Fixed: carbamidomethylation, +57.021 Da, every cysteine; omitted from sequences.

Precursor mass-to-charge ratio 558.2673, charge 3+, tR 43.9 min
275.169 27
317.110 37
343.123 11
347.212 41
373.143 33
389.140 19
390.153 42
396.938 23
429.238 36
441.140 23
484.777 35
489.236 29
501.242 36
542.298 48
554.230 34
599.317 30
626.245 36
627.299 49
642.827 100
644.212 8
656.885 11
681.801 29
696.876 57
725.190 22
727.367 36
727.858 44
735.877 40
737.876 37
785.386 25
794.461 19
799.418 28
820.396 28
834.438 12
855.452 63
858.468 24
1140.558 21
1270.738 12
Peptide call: DSWSDNISATHIQAK - high, 90%
Mods: none
Chemical formula: C71H109N21O26
Monoisotopic mass: 1671.7853 Da
Mass error: -3.1 ppm
Bonds covered: 5 of 14
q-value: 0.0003
Order not shown by the fragments: D1-S2, D5-N6, S8-K15
Assignments: 389.14 b3 | 484.78 y9²⁺ | 599.32 y11²⁺ | 642.83 y12²⁺ | 727.37 y13-NH3²⁺ | 735.88 y13²⁺ | 855.45 y8

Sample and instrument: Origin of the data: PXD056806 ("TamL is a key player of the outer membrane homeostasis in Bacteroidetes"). The sample was prepared from Flavobacterium johnsoniae. Experimental condition: medium: CYE medium. Proteolytic enzyme: trypsin. The experiment used timsTOF Pro as its mass spectrometer.